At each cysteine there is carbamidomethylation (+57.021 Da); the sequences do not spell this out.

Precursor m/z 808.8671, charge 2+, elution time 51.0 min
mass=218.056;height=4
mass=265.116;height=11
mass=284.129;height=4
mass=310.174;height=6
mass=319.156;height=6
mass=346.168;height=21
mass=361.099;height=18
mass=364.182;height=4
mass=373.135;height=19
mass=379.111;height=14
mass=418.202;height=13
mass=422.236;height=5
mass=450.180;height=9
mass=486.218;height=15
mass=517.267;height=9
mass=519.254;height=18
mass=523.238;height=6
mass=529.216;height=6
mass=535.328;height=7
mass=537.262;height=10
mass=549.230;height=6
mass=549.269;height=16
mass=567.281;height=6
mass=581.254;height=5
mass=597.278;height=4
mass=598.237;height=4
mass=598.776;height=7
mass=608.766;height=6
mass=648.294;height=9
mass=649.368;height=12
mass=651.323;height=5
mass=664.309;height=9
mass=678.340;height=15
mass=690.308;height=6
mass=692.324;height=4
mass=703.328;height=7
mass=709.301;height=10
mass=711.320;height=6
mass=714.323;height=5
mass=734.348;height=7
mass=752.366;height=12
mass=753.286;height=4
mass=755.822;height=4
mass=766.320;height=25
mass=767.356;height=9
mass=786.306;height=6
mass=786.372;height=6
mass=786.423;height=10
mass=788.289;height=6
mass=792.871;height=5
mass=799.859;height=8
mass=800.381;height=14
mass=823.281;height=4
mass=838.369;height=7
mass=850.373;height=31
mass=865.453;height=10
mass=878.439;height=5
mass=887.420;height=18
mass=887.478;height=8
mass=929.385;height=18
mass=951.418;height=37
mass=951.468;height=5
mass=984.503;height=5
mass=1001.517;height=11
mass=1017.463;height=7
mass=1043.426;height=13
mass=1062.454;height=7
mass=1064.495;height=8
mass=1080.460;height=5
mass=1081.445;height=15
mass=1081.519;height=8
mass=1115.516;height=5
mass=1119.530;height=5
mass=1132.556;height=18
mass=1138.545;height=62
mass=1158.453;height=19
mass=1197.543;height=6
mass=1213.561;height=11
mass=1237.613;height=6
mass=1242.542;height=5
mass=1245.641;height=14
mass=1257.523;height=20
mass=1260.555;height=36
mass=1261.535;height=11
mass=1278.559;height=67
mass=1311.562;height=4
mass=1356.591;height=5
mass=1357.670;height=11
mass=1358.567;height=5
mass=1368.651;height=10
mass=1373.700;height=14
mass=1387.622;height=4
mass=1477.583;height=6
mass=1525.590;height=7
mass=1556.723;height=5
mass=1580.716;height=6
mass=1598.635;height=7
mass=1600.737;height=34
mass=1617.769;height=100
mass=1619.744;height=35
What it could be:
1. [-17.0265]-QLNPTETGEM[+15.9949]VAGDR, probability 99%
Elemental formula: C65H105N19O27S; Matched intensity: 26%; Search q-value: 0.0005; Protein match: Serpin peptidase inhibitor, clade G (C1 inhibitor), member 1 (LOC115191959, A0A673Y844); Order taken from the database: Q1-N3, P4-T5, G8-E9, A12-R15
Assignments: 418.202 y4; 486.218 int. PTETG; 517.267 y5; 519.254 b5-H2O; 537.262 b5; 648.294 b6-H2O; 664.309 y6; 767.356 b7; 786.372 y8-CH4SO; 799.859 parent-H2O²⁺; 850.373 y8; 887.420 y9-CH4SO; 951.418 y9; 1062.454 y10-H2O; 1080.460 y10; 1260.555 y12-H2O; 1261.535 y12-NH3; 1278.559 y12
Probably co-isolated: CSMVGDTLTTFNNR (2+), giving 379.111 b3; 651.323 y5; 752.366 y6; 865.453 y7; 1081.519 y9; 1138.545 y10; 1237.613 y11; 1368.651 y12

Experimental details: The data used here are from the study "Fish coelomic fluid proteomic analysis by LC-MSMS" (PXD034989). Digestion enzyme: trypsin. Analysis was carried out on timsTOF Pro.